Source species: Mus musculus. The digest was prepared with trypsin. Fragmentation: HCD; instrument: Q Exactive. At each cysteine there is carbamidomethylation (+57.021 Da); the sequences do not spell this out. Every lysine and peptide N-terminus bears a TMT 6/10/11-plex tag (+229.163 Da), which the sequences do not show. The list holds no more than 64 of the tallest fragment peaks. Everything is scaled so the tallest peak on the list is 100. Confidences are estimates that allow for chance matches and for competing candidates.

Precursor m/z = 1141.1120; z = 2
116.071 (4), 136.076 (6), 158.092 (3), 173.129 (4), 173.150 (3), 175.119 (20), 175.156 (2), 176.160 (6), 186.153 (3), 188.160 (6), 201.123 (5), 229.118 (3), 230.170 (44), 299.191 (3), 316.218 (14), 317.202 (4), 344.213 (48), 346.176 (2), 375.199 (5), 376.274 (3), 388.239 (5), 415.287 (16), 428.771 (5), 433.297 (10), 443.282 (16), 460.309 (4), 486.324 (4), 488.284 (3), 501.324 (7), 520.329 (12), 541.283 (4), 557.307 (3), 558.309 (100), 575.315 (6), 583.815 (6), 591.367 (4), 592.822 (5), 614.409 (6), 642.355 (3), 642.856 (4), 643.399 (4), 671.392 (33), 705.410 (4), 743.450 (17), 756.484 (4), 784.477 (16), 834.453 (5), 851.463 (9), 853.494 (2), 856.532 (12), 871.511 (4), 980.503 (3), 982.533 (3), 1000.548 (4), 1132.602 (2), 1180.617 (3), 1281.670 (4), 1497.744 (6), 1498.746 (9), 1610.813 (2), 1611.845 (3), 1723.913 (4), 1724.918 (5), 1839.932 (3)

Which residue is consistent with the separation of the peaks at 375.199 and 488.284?
The gap comes to 113.085. The residue that fits is leucine or isoleucine (L/I), residue mass 113.084.

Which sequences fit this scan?
NVDLISETTVELYSLAER
Estimated probability: 0.99

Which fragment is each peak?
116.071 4 none
136.076 6 imm Y
158.092 3 y1-NH3
173.129 4 IS-CO internal
173.150 3 none
175.119 20 y1
175.156 2 none
176.160 6 none
186.153 3 none
188.160 6 none
201.123 5 IS internal
229.118 3 DL internal
230.170 44 intact tag
299.191 3 none
316.218 14 a1
317.202 4 none
344.213 48 b1
346.176 2 none
375.199 5 y3
376.274 3 none
388.239 5 none
415.287 16 a2
428.771 5 none
433.297 10 none
443.282 16 b2
460.309 4 none
486.324 4 none
488.284 3 y4
501.324 7 none
520.329 12 none
541.283 4 b3-NH3
557.307 3 y5-H2O
558.309 100 b3
575.315 6 y5
583.815 6 none
591.367 4 none
592.822 5 none
614.409 6 none
642.355 3 none
642.856 4 none
643.399 4 a4
671.392 33 b4
705.410 4 none
743.450 17 none
756.484 4 a5
784.477 16 b5
834.453 5 none
851.463 9 y7
853.494 2 b6-H2O
856.532 12 none
871.511 4 b6
980.503 3 y8
982.533 3 b7-H2O
1000.548 4 b7
1132.602 2 precursor-NH3^2
1180.617 3 y10
1281.670 4 y11
1497.744 6 y13
1498.746 9 y13+i
1610.813 2 none
1611.845 3 none
1723.913 4 y15
1724.918 5 y15+i
1839.932 3 none